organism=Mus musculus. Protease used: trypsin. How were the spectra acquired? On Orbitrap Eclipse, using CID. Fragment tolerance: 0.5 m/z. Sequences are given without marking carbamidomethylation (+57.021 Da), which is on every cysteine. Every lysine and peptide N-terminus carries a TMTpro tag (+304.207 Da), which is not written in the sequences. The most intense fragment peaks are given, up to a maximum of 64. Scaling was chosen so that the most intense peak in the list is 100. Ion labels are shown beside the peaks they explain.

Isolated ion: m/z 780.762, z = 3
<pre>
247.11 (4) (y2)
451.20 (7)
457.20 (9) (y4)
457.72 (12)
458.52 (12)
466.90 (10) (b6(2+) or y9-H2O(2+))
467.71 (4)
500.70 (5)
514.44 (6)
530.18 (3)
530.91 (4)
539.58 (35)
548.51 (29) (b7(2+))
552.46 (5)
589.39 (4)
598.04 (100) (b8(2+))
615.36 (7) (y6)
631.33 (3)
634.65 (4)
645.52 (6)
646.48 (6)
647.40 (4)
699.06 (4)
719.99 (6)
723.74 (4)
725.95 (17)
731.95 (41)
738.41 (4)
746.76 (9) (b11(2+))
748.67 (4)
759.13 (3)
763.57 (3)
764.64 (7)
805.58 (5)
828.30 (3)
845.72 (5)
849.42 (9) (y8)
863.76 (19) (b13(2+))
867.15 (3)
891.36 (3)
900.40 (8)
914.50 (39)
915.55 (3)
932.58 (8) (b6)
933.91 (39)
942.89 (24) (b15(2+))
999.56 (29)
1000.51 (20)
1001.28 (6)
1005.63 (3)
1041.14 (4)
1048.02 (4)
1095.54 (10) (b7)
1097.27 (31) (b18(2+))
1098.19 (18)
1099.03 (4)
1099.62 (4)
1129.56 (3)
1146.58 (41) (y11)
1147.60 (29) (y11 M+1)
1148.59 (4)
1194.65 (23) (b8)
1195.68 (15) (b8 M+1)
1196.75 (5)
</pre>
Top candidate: LAELNSYVPVTAYTGPLVE
ID confidence: very high, 99%
Modified residues: only the fixed ones
Formula: C102[13C]7H171N21[15N]2O33
Intensity explained: 47%
Organism: Mus musculus
Peptide ends: one end was not made by the enzyme
Residues the ladder does not order: L1-S6, P9-T11, A12-Y13, T14-G15, P16-L17